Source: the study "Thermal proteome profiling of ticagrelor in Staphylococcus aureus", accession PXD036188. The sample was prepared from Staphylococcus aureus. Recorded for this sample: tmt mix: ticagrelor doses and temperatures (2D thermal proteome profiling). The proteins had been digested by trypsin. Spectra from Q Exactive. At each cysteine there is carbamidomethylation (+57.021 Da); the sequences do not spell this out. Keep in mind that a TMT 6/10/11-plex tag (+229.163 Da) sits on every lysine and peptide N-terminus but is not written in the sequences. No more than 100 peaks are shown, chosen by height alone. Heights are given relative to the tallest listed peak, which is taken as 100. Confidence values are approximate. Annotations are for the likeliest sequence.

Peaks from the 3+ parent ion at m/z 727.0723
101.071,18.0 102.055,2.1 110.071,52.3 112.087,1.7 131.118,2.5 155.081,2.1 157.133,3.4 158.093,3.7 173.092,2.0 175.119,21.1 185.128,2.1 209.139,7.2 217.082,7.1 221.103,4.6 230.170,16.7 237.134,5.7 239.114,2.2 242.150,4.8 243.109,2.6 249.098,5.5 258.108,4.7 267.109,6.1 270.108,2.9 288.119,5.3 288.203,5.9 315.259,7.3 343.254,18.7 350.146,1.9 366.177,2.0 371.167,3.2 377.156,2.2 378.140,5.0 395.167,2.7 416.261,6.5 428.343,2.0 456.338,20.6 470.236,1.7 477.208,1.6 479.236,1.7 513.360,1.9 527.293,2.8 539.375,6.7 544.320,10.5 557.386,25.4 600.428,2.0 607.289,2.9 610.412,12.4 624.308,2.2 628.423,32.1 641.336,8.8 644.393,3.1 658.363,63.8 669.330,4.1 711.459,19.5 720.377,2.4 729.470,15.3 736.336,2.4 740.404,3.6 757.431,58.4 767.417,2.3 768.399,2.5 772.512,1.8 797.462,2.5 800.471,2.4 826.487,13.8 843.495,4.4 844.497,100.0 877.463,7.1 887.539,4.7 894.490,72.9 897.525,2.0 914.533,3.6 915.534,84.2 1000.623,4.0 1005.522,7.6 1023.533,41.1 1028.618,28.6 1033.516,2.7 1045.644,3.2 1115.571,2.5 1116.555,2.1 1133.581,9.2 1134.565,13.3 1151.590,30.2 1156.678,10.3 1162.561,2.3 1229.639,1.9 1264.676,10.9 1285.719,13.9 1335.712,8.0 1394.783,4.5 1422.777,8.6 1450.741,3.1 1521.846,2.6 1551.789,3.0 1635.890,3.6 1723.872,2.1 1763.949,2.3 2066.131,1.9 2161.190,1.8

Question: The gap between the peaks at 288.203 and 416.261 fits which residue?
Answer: Delta = 128.058; match: glutamine (Q) (residue mass 128.059).

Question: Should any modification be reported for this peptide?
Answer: No, there is none to report.

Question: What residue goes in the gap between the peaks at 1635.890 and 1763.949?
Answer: The separation is 128.059, consistent with glutamine (Q) at residue mass 128.059.

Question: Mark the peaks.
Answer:
175.119 y1
288.203 y2
416.261 y3
544.320 y4
658.363 y5
757.431 y6
894.490 y7
1023.533 y8
1151.590 y9
1264.676 y10
1335.712 y11
1450.741 y12
1551.789 y13
1723.872 y15
343.254 b1
456.338 b2
557.386 b3
628.423 b4
729.470 b5
844.497 b6
915.534 b7
1028.618 b8
1156.678 b9
1285.719 b10
1422.777 b11
1521.846 b12
1635.890 b13
1763.949 b14
158.093 y1-NH3
527.293 y4-NH3
641.336 y5-NH3
740.404 y6-NH3
877.463 y7-NH3
1005.522 y8-H2O
1133.581 y9-H2O
1134.565 y9-NH3
539.375 b3-H2O
610.412 b4-H2O
711.459 b5-H2O
826.487 b6-H2O
897.525 b7-H2O
315.259 a1
428.343 a2
600.428 a4
887.539 a7
1000.623 a8
1394.783 a11
155.081 internal-TA-H2O
157.133 internal-AL-CO
173.092 internal-TA
185.128 internal-AL
209.139 internal-HV-CO
217.082 internal-TD
237.134 internal-HV
239.114 internal-EH-CO
242.150 internal-LQ
243.109 internal-NQ
249.098 internal-EH-H2O
258.108 internal-QE
267.109 internal-EH
270.108 internal-ATD-H2O
288.119 internal-ATD
366.177 internal-EHV
371.167 internal-NQQ
377.156 internal-QEH-H2O
395.167 internal-QEH
470.236 internal-VNQQ
479.236 internal-HVNQ
101.071 Imm-Q
102.055 Imm-E
110.071 Imm-H
112.087 Imm-R-NH3
230.170 cleaved tag

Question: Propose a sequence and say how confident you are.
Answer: LLTATDALQEHVNQQIR
Est. probability: 99%

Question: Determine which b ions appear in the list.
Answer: b1, b2, b3, b4, b5, b6, b7, b8, b9, b10, b11, b12, b13 and b14.